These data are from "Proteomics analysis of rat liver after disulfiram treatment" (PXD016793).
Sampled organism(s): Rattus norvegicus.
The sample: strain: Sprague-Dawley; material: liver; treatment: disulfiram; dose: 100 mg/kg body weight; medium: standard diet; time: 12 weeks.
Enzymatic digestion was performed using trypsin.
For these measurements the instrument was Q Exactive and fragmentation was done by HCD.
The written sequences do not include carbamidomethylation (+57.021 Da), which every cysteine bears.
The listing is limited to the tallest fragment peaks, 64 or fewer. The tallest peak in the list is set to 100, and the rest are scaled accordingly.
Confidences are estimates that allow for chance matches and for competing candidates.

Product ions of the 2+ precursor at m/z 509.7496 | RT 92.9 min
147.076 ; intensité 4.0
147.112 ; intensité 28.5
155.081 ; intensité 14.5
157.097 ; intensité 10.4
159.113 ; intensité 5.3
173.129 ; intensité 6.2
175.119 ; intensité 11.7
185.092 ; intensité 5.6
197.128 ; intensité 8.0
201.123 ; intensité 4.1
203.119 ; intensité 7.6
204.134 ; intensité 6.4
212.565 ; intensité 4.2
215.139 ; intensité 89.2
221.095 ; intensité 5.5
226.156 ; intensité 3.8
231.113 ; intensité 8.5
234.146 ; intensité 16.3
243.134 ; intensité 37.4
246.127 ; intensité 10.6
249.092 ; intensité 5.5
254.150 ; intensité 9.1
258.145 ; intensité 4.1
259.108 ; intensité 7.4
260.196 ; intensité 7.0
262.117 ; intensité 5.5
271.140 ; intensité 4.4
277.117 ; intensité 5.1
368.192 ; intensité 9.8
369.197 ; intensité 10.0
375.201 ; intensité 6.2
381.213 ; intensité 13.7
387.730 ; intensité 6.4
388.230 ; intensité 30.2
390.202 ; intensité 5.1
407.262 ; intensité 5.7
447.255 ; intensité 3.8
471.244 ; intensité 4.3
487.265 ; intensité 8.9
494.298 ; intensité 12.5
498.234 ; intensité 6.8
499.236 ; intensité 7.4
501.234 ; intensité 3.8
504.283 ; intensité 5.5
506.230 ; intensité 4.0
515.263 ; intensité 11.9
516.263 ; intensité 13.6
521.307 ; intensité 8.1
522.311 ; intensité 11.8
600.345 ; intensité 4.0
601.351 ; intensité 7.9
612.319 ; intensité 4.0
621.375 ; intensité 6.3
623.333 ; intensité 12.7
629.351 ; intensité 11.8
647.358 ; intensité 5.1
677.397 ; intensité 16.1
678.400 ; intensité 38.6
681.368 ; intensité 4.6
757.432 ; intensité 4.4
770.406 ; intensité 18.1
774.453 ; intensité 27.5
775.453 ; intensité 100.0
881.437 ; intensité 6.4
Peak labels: 147.11 is y1; 234.15 is y2; 381.21 is y3; 494.30 is y4; 623.33 is y5; 770.41 is y6; 249.09 is b2; 185.09 is b2-CH4SO; 221.10 is a2; 501.23 is parent-NH3^2
Match: M[Oxidation]TFELFSK
Probability correct: 0.90
Modified residues: oxidation on M1
Elemental formula: C47H71N9O14S
Theoretical neutral mass: 1017.4841 Da
Precursor error: +0.5 ppm
Bonds covered: 6 of 7
Protein: Glutathione S-transferase omega-1 (Gsto1, Q9Z339)
Position in protein: 115-122
Taxon: Rattus norvegicus
Precursor neutral mass: 1017.485 Da
Order not fixed by the main ion series: M1-T2